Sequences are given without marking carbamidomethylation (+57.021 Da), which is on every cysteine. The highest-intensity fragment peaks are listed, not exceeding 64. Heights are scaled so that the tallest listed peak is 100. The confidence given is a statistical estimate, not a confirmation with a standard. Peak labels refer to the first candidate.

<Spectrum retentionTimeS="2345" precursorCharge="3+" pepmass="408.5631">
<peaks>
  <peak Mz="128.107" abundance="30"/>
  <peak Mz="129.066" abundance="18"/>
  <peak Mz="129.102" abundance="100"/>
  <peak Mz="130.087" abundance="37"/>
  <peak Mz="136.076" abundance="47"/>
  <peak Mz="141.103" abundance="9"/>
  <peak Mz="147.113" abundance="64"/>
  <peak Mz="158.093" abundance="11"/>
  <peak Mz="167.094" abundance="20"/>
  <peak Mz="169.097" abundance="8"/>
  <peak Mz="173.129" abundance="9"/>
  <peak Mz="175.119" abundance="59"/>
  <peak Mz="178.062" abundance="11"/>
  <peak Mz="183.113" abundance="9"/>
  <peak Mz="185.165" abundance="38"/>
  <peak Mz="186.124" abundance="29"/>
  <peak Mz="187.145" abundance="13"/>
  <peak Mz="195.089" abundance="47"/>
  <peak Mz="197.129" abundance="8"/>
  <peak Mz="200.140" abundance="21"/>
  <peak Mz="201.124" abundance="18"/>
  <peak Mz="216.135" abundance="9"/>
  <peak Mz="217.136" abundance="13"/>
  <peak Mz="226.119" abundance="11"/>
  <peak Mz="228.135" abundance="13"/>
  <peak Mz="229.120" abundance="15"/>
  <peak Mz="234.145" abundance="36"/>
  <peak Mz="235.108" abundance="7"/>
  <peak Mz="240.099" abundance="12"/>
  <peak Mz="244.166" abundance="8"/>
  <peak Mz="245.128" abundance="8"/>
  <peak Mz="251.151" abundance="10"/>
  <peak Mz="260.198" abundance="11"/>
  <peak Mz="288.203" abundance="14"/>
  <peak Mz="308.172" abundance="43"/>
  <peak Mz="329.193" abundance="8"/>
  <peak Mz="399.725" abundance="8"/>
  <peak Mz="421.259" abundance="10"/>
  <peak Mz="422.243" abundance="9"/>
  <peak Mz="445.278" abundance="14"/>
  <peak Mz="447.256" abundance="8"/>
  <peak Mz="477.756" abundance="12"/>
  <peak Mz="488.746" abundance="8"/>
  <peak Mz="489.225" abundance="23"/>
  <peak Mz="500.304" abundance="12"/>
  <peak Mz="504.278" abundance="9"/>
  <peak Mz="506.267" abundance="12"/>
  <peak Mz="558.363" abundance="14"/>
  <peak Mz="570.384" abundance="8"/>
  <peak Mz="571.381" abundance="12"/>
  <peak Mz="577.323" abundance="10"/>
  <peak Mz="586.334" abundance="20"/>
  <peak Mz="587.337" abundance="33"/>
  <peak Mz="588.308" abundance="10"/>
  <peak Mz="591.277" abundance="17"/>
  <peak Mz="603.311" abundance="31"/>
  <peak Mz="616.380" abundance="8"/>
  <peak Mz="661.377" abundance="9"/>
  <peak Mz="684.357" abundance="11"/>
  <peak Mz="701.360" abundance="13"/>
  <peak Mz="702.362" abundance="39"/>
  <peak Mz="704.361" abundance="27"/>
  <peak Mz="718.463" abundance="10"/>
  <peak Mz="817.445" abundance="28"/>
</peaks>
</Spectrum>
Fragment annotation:
ion	m/z
y1	147.113
y2	234.145
y5	591.277
y6	704.361
y7	817.445
y8(2+)	477.756
y9(2+)	506.267
y1-H2O	129.102
y1-NH3	130.087
y2-H2O	216.135
b8-H2O(2+)	422.243
a2	185.165
internal IGH	308.172
internal IGHL	421.259
First choice: VIGHLINNESK
Certainty: 99%
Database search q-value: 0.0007
Order not shown by the fragments: V1-I2, N7-E9

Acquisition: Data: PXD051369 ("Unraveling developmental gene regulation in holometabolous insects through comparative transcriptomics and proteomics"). The sample was prepared from Bombyx mori. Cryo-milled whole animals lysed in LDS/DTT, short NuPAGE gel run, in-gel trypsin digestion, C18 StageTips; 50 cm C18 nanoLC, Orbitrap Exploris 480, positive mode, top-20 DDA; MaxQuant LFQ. The protease here was trypsin. These are HCD spectra acquired on Orbitrap Exploris 480.